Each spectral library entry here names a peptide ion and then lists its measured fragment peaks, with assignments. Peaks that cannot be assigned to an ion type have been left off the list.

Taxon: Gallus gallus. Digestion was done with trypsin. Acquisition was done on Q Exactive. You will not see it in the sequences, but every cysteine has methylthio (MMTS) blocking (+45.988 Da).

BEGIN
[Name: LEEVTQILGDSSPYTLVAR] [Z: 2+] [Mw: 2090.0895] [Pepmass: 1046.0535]
m/z (Th),I(rel) %,ion
175.119,12,y1
201.124,7,internal-VT
212.102,14,internal-TQ-H2O
215.139,10,a2
230.113,14,internal-TQ
243.134,25,b2
246.156,9,y2
343.197,7,internal-TQI
372.177,31,b3
471.243,9,b4
682.340,9,b6-H2O
700.351,15,b6
813.435,14,b7
819.473,20,y7
906.501,10,y8
993.537,37,y9
1108.558,16,y10
1165.584,100,y11
1278.671,96,y12
1391.754,34,y13
1519.809,18,y14
1620.851,23,y15
END
Chance of being right: 99%

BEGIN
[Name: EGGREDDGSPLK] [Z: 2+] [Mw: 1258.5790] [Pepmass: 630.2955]
m/z (Th),I(rel) %,ion
130.086,47,y1-NH3
147.113,72,y1
211.143,13,internal-PL
260.195,11,y2
357.250,48,y3
443.173,14,b9-H2O++
565.775,19,y11++
616.333,9,y6
621.292,66,parent-H2O++
644.261,18,b6
741.279,7,b7-H2O
759.291,46,b7
816.320,13,b8
875.348,20,a9
885.328,52,b9-H2O
903.343,100,b9
1085.484,36,a11
1095.463,7,b11-H2O
1113.478,36,b11
END
Chance of being right: 99%